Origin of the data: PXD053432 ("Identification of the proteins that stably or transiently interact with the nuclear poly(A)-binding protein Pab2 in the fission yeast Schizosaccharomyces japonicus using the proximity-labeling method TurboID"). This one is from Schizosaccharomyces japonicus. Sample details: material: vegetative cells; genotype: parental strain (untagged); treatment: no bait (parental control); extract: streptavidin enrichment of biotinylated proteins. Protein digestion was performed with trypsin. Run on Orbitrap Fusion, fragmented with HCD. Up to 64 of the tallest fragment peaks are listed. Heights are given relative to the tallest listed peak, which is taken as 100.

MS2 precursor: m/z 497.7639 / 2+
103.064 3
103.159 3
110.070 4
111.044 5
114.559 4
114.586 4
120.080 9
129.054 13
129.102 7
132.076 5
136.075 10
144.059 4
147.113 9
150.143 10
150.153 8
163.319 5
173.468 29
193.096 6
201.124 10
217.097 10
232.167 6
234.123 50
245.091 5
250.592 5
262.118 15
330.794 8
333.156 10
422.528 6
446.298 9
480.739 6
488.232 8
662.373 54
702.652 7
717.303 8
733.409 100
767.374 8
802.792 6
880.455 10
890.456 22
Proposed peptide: NFASESLVK
Confidence: 95%
Error: +0.1 ppm
Explained intensity: 56%
Bond coverage: 4 of 8
Protein: 3-isopropylmalate dehydrogenase (leu1, B6K4K0)
Position in protein: 110-118
Species: Schizosaccharomyces japonicus
Neutral mass: 993.513 Da
Peptide ends: one end was not made by the enzyme
Peak assignments:
103.064 3 ?
103.159 3 ?
110.070 4 ?
111.044 5 ?
114.559 4 ?
114.586 4 ?
120.080 9 F immonium
129.054 13 ?
129.102 7 y1-H2O
132.076 5 ?
136.075 10 ?
144.059 4 ?
147.113 9 y1
150.143 10 ?
150.153 8 ?
163.319 5 ?
173.468 29 ?
193.096 6 ?
201.124 10 int(SL)
217.097 10 ?
232.167 6 ?
234.123 50 a2
245.091 5 b2-NH3
250.592 5 ?
262.118 15 b2
330.794 8 ?
333.156 10 b3
422.528 6 ?
446.298 9 y4
480.739 6 ?
488.232 8 ?
662.373 54 y6
702.652 7 ?
717.303 8 ?
733.409 100 y7
767.374 8 ?
802.792 6 ?
880.455 10 ?
890.456 22 ?